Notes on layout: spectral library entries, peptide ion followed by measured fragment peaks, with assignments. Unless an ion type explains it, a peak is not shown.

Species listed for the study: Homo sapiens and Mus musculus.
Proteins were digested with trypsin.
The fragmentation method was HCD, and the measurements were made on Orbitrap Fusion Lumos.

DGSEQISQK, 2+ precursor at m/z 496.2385
- mz[362.203]=100 <y3>
- mz[732.386]=64 <y6>
- mz[603.344]=64 <y5>
- mz[147.112]=60 <y1>
- mz[475.286]=55 <y4>
- mz[819.418]=42 <y7>
- mz[173.055]=31 <b2>
- mz[586.318]=26 <y5-NH3>
- mz[145.060]=23 <a2>
- mz[371.119]=23 <b4-H2O>
- mz[714.376]=21 <y6-H2O>
- mz[260.087]=19 <b3>
- mz[217.081]=17 <internal-SE>
- mz[585.334]=15 <y5-H2O>
- mz[242.077]=14 <b3-H2O>
- mz[258.144]=14 <y2-NH3>
- mz[275.172]=12 <y2>
- mz[199.071]=12 <internal-SE-H2O>
- mz[216.098]=10 <internal-SQ>
- mz[499.178]=10 <b5-H2O>
- mz[258.109]=9 <internal-EQ>
- mz[401.208]=9 <y7-H2O++>
- mz[345.141]=9 <internal-SEQ>
- mz[876.436]=9 <y8>
- mz[345.175]=9 <y3-NH3>
- mz[189.087]=9 <internal-SE-CO>
- mz[232.093]=7 <a3>
- mz[257.159]=7 <y2-H2O>
- mz[240.098]=7 <internal-EQ-H2O>
- mz[801.409]=7 <y7-H2O>
- mz[517.185]=6 <b5>
Confidence: secure, 99%

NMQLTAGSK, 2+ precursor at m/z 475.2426
- mz[704.394]=100 <y7>
- mz[576.335]=95 <y6>
- mz[687.368]=71 <y7-NH3>
- mz[218.096]=61 <a2>
- mz[463.252]=57 <y5>
- mz[362.204]=31 <y4>
- mz[291.167]=24 <y3>
- mz[686.383]=24 <y7-H2O>
- mz[246.091]=20 <b2>
- mz[374.150]=19 <b3>
- mz[147.113]=13 <y1>
- mz[234.145]=13 <y2>
- mz[229.064]=12 <b2-NH3>
- mz[835.433]=11 <y8>
- mz[343.696]=9 <y7-H2O++>
- mz[260.107]=8 <internal-MQ>
- mz[357.123]=8 <b3-NH3>
- mz[558.325]=7 <y6-H2O>
- mz[418.221]=4 <y8++>
- mz[145.061]=4 <internal-GS>
- mz[216.135]=4 <y2-H2O>
- mz[344.192]=4 <y4-H2O>
Confidence: secure, 99%

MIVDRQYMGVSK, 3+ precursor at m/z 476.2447
- mz[217.137]=100 <a2>
- mz[591.801]=96 <y10++>
- mz[234.145]=40 <y2>
- mz[648.342]=37 <y11++>
- mz[147.113]=18 <y1>
- mz[245.132]=14 <b2>
- mz[542.267]=13 <y9++>
- mz[390.235]=10 <y4>
- mz[216.135]=9 <y2-H2O>
- mz[484.753]=8 <y8++>
- mz[521.277]=7 <y5>
- mz[371.204]=4 <internal-VDR>
- mz[906.448]=4 <b7>
- mz[878.453]=3 <a7>
- mz[639.338]=3 <y11-H2O++>
- mz[215.103]=3 <internal-VD>
- mz[582.797]=3 <y10-H2O++>
- mz[217.119]=3 <y2-NH3>
- mz[684.337]=3 <y6>
Confidence: secure, 99%

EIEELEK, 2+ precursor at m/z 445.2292
- mz[647.325]=100 <y5>
- mz[629.314]=55 <y5-H2O>
- mz[215.139]=52 <a2>
- mz[389.240]=39 <y3>
- mz[276.156]=34 <y2>
- mz[258.145]=31 <y2-H2O>
- mz[147.113]=29 <y1>
- mz[518.282]=27 <y4>
- mz[354.166]=24 <b3-H2O>
- mz[259.093]=23 <internal-EE>
- mz[500.272]=20 <y4-H2O>
- mz[225.124]=20 <b2-H2O>
- mz[243.134]=14 <b2>
- mz[241.082]=13 <internal-EE-H2O>
- mz[483.209]=9 <b4-H2O>
- mz[372.177]=8 <b3>
- mz[760.412]=6 <y6>
- mz[501.219]=4 <b4>
- mz[315.161]=3 <y5-H2O++>
- mz[231.098]=3 <internal-EE-CO>
Confidence: secure, 98%

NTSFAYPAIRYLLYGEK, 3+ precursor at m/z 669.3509
- mz[896.478]=100 <y15++ isotope>
- mz[895.977]=67 <y15++>
- mz[852.962]=63 <y14++ isotope>
- mz[779.428]=55 <y13++ isotope>
- mz[662.379]=53 <y11++ isotope>
- mz[778.927]=50 <y13++>
- mz[661.877]=49 <y11++>
- mz[852.461]=44 <y14++>
- mz[743.409]=39 <y12++>
- mz[216.098]=36 <b2>
- mz[1322.744]=31 <y11>
- mz[188.103]=26 <a2>
- mz[306.145]=15 <internal-SFA>
- mz[207.113]=13 <internal-SF-CO>
- mz[333.177]=12 <y3>
- mz[496.241]=11 <y4>
- mz[285.120]=10 <b3-H2O>
- mz[663.681]=10 <p-NH3+++>
- mz[147.113]=9 <y1>
- mz[235.108]=8 <internal-SF>
- mz[199.071]=6 <b2-NH3>
- mz[198.087]=6 <b2-H2O>
- mz[887.471]=5 <y15-NH3++>
- mz[609.324]=5 <y5>
- mz[663.347]=5 <p-H2O+++>
- mz[258.145]=4 <y2-H2O>
- mz[947.001]=4 <y16++ isotope>
- mz[1041.571]=4 <y8>
- mz[1225.690]=4 <y10>
- mz[886.971]=4 <y15-H2O++>
- mz[432.188]=3 <b4-H2O>
- mz[276.156]=3 <y2>
- mz[653.366]=3 <y11-NH3++>
- mz[885.470]=3 <y7>
- mz[286.104]=3 <b3-NH3>
- mz[946.497]=3 <y16++>
- mz[613.351]=3 <y10++>
Confidence: secure, 99%